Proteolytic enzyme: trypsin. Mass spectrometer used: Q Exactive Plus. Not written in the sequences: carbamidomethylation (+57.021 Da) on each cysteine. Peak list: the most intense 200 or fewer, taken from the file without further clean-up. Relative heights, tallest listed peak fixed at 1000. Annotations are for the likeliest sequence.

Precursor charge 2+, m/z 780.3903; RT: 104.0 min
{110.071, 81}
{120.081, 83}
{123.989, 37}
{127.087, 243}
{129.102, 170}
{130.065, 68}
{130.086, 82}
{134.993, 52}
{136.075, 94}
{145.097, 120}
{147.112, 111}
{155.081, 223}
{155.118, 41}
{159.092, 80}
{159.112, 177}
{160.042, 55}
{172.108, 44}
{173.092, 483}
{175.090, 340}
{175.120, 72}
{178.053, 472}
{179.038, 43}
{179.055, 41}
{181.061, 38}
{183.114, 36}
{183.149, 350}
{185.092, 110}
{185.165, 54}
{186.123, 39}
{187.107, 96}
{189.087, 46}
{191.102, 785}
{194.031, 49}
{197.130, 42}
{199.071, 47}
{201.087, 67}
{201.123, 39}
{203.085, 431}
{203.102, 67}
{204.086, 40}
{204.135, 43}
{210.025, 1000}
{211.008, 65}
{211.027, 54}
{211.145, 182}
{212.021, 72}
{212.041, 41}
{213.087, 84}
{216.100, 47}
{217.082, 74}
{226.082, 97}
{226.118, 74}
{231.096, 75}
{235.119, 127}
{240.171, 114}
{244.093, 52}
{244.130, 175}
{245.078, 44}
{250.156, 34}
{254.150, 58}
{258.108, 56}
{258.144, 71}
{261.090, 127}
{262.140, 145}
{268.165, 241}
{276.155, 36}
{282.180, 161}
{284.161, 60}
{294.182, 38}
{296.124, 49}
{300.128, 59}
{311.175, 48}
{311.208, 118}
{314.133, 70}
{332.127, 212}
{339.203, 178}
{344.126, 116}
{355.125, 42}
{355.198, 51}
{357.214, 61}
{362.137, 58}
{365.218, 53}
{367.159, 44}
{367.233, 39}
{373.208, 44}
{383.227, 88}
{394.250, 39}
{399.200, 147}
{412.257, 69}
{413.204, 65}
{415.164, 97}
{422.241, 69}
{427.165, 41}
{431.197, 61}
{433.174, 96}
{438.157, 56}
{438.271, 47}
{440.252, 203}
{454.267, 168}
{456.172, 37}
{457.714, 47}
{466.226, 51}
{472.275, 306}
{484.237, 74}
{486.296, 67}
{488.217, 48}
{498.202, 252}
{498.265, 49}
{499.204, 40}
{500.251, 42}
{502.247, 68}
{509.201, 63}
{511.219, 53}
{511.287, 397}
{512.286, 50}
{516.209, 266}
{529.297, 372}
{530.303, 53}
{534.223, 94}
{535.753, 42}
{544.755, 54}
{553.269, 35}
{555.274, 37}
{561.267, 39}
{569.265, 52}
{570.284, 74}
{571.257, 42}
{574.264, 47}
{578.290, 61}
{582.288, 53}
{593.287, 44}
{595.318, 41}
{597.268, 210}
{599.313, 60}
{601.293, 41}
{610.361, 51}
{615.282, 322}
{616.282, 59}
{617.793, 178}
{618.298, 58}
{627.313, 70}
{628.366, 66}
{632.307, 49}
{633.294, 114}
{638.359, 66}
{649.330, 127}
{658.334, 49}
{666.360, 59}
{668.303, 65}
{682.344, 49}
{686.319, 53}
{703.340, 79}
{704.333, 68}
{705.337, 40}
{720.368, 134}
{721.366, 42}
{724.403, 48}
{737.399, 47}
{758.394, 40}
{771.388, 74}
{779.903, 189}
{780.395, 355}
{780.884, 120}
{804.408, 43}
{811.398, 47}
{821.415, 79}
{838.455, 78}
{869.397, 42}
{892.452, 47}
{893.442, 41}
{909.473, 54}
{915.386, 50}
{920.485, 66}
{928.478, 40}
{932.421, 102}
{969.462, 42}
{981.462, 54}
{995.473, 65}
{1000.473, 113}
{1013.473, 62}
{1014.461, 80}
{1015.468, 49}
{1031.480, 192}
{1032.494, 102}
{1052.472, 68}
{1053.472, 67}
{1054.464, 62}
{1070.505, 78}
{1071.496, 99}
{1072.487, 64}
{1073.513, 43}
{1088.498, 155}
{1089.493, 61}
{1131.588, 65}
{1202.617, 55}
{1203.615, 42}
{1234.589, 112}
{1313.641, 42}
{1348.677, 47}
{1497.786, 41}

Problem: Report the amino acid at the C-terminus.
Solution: Residue: alanine (A).

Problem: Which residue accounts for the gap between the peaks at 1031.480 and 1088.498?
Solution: For a gap of 57.018, the match is glycine (G), with residue mass 57.021.

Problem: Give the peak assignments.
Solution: 173.092 y2-H2O, 175.090 a2, 191.102 y2, 203.085 b2, 204.086 b2 M+1, 244.130 y3-H2O, 254.150 internal-VGP, 262.140 y3, 268.165 internal-GPL, 282.180 internal-PLA, 300.128 internal-ANN, 332.127 b3, 339.203 internal-GPLA, 344.126 internal-MET-H2O, 357.214 y4-H2O, 362.137 internal-MET, 367.233 internal-VGPL, 373.208 internal-TTVA, 383.227 internal-PLAT, 399.200 internal-VANN, 415.164 b4-H2O, 433.174 b4, 454.267 y5-H2O, 472.275 y5, 511.287 y6-H2O, 512.286 y6-H2O M+1, 516.209 b5-H2O, 529.297 y6, 530.303 y6 M+1, 534.223 b5, 610.361 y7-H2O, 615.282 b6-H2O, 616.282 b6-H2O M+1, 628.366 y7, 633.294 b6, 686.319 b7-H2O, 704.333 b7, 705.337 b7 M+1, 724.403 y8-H2O, 771.388 prec-H2O++, 780.395 prec++, 909.473 y10-H2O, 915.386 b9-NH3, 932.421 b9, 1013.473 b10-H2O, 1014.461 b10-NH3, 1015.468 b10-NH3 M+1, 1031.480 b10, 1088.498 b11, 1089.493 b11 M+1

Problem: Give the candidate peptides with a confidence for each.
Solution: AMETTVANNVGPLATA, probability 99%

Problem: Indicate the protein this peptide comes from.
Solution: 1-aminocyclopropane-1-carboxylate oxidase 4 (ACO4, Q06588), residues 308 to 323.

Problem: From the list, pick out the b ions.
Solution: b2, b3, b4, b5, b6, b7, b9, b10 and b11.

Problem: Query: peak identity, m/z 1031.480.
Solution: The signal at m/z 1031.480 corresponds to b10, namely the first 10 residues (AMETTVANNV), charge 1+.

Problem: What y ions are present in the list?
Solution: y2, y3, y5, y6 and y7.